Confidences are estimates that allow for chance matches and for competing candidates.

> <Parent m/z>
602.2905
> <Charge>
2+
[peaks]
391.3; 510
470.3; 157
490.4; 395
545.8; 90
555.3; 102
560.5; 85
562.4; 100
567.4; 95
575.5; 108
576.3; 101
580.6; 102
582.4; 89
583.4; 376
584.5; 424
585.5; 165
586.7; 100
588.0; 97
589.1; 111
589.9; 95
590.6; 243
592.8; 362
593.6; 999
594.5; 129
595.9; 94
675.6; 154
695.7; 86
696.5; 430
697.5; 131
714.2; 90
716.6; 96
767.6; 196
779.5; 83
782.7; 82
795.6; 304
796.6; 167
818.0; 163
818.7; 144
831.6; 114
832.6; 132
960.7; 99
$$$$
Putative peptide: ENEDLLVDEK
Estimated confidence: very strong, 99%
Calculated monoisotopic mass: 1202.5667 Da | Precursor error: -0.2 ppm | Explained intensity: 48% | Bonds covered: 5 of 9 | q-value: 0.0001 | Precursor neutral mass: 1202.566 Da
Peak annotations: y3 at 391.3; y4 at 490.4; y6 at 716.6; y7 at 831.6; y8 at 960.7; b4-H2O at 470.3; b5-H2O at 583.4; b6-H2O at 696.5; b7-H2O at 795.6; prec-H2O(2+) at 593.6; b7-H2O M+1 at 796.6

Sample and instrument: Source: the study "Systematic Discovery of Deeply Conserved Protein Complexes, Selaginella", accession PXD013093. The sample under study is from Selaginella moellendorffii. The sample: run type: fraction series; material: green tissue; extract: native protein extract, size exclusion chromatography; fraction: SEC fraction 20. The sample was digested using trypsin. The spectra were recorded on Orbitrap Fusion Lumos. Fragments were measured at unit resolution, so match them within 0.5 m/z.